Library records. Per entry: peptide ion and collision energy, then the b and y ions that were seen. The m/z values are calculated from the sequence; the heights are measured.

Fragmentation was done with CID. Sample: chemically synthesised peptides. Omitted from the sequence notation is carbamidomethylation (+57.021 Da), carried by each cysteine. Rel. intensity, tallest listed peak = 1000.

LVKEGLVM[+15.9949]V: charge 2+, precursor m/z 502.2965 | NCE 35
213.160 [250] (b2)
265.122 [240] (y2)
341.255 [40] (b3)
364.190 [130] (y3)
443.757 [400] (b8²⁺)
445.754 [130] (y8²⁺)
470.297 [210] (b4)
477.274 [30] (y4)
527.319 [80] (b5)
534.296 [30] (y5)
640.403 [120] (b6)
663.338 [180] (y6)
739.471 [310] (b7)
791.433 [1000] (y7)
886.507 [60] (b8)
890.502 [40] (y8)

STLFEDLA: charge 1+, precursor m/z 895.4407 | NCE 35
447.209 [20] (y4)
449.239 [30] (b4)
578.282 [60] (b5)
594.277 [70] (y5)
693.309 [270] (b6)
707.361 [60] (y6)
806.393 [1000] (b7)

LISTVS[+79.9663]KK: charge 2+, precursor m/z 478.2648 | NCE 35
147.113 [20] (y1)
227.175 [530] (b2)
275.208 [70] (y2)
314.207 [70] (b3)
321.665 [10] (y5²⁺)
365.181 [220] (y6²⁺)
405.212 [40] (b7²⁺)
415.255 [30] (b4)
421.723 [150] (y7²⁺)
442.206 [110] (y3)
514.324 [20] (b5)
541.275 [30] (y4)
642.322 [80] (y5)
681.322 [10] (b6)
729.354 [1000] (y6)
809.417 [30] (b7)

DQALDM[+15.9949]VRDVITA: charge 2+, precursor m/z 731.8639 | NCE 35
244.093 [30] (b2)
304.187 [50] (y3)
315.130 [30] (b3)
387.229 [10] (y7²⁺)
428.214 [30] (b4)
460.747 [20] (y8²⁺)
518.282 [50] (y5)
530.740 [60] (b9²⁺)
543.241 [60] (b5)
574.803 [20] (y10²⁺)
580.274 [640] (b10²⁺)
610.321 [20] (y11²⁺)
636.816 [1000] (b11²⁺)
674.383 [250] (y6)
687.340 [710] (b12²⁺)
690.276 [20] (b6)
773.452 [30] (y7)
789.345 [60] (b7)
920.487 [20] (y8)
945.446 [30] (b8)
1035.514 [50] (y9)
1060.473 [20] (b9)
1148.598 [30] (y10)
1159.541 [320] (b10)
1219.635 [30] (y11)
1272.625 [460] (b11)

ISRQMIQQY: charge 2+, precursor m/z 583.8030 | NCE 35
182.081 [167] (y1)
243.145 [24] (b4²⁺)
310.140 [119] (y2)
357.224 [71] (b3)
429.237 [48] (b7²⁺)
438.198 [167] (y3)
483.745 [357] (y7²⁺)
485.283 [214] (b4)
493.266 [1000] (b8²⁺)
527.261 [71] (y8²⁺)
551.282 [190] (y4)
616.324 [71] (b5)
729.408 [286] (b6)
810.381 [48] (y6)
857.466 [214] (b7)
966.483 [71] (y7)
985.525 [143] (b8)

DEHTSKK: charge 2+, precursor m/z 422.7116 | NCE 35
147.113 [181] (y1)
245.077 [96] (b2)
275.208 [32] (y2)
300.677 [862] (y5²⁺)
349.659 [96] (b6²⁺)
362.240 [138] (y3)
365.198 [1000] (y6²⁺)
382.136 [255] (b3)
463.287 [383] (y4)
483.183 [170] (b4)
570.215 [149] (b5)
600.346 [309] (y5)
698.310 [489] (b6)

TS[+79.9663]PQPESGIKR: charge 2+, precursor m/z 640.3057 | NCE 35
506.283 [120] (y9²⁺)
560.352 [20] (y5)
591.217 [1000] (b5)
786.447 [30] (y7)